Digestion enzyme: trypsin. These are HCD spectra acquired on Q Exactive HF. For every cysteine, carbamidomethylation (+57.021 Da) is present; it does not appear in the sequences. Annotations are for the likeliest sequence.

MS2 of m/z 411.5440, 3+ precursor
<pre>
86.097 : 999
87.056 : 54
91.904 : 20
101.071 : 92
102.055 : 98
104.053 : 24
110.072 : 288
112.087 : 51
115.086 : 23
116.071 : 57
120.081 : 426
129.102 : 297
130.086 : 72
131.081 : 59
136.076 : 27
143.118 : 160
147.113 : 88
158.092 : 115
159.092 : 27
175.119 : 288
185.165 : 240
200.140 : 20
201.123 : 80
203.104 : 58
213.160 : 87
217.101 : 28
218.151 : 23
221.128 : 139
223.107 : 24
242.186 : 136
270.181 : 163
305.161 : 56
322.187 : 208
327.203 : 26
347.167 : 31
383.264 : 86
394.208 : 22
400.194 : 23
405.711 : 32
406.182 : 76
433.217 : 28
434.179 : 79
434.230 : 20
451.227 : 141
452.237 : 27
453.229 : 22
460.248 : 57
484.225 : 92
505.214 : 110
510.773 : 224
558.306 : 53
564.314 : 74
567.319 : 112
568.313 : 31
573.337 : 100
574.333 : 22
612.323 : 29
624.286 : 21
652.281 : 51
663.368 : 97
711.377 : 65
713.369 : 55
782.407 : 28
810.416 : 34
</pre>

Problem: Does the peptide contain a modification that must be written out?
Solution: None.

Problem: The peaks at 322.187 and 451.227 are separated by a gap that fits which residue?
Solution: Delta = 129.040; match: glutamate (E) (residue mass 129.043).

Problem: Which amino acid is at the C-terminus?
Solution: Arginine (R)

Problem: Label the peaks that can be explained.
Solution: 175.119 y1 +R | 322.187 y2 +F | 451.227 y3 +E | 564.314 y4 +I | 711.377 y5 +F | 460.248 y7^2 +HA | 782.407 b7 | 305.161 y2-NH3 | 433.217 y3-H2O | 434.179 b4-NH3 | 217.101 b4-H2O^2 | 505.214 b5-NH3 | 652.281 b6-NH3 | 101.071 a1 | 158.092 a2 | 86.097 immonium L/I | 102.055 immonium E | 110.072 immonium H | 112.087 immonium R-NH3 | 120.081 immonium F

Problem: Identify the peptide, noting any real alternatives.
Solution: QGQHAFIEFR
Probability correct: 0.99
Other candidates: n/a

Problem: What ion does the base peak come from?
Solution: For m/z 86.097, the assignment is immonium L/I: the immonium ion of leucine or isoleucine.

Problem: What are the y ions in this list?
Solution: y1, y2, y3, y4, y5 and y7.

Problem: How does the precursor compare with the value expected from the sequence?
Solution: The calculated m/z equals 411.5439; accordingly, the error equals +0.3 ppm.